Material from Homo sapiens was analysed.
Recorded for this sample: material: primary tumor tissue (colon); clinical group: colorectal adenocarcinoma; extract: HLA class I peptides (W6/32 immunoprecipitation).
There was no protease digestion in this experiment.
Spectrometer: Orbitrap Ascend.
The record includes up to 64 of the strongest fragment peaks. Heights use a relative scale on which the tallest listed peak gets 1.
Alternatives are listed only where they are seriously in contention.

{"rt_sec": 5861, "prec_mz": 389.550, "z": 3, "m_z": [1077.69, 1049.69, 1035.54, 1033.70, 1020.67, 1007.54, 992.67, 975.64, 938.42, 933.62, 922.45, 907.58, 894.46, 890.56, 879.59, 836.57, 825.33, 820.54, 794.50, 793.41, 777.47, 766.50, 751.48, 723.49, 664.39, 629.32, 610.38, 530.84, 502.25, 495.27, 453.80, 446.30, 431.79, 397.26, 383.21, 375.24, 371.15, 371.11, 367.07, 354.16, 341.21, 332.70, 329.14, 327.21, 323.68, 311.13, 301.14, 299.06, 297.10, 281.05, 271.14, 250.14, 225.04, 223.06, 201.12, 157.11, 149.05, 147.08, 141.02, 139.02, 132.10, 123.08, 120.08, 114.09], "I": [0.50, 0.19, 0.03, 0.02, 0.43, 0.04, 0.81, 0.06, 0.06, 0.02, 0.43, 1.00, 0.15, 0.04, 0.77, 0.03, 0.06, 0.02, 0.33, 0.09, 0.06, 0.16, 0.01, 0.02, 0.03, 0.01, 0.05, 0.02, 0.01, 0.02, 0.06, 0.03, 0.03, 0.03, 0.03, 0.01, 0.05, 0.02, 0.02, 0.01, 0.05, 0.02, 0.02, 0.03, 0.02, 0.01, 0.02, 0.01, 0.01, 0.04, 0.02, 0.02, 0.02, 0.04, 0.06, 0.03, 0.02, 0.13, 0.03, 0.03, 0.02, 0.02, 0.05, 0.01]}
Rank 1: RRGEFFELI - 90%
Modified residues: none
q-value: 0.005
Protein: cGMP-specific 3',5'-cyclic phosphodiesterase (PDE5A, O76074)
Position in protein: 731-739
Residues whose order the peaks leave open: G3-E4
Peak annotations: 132.10 = y1, 157.11 = b2 2+, 250.14 = b4 2+, 323.68 = b5 2+, 793.41 = b6, 922.45 = b7, 1035.54 = b8, 114.09 = y1-H2O, 629.32 = b5-NH3, 894.46 = a7, 1007.54 = a8, 120.08 = F immonium
Looks chimeric with: RPSLRALLLGA, charge 3, m/z 389.58; its peaks: 147.08 = y2, 610.38 = b5, 794.50 = b7, 907.58 = b8, 1020.67 = b9, 1077.69 = b10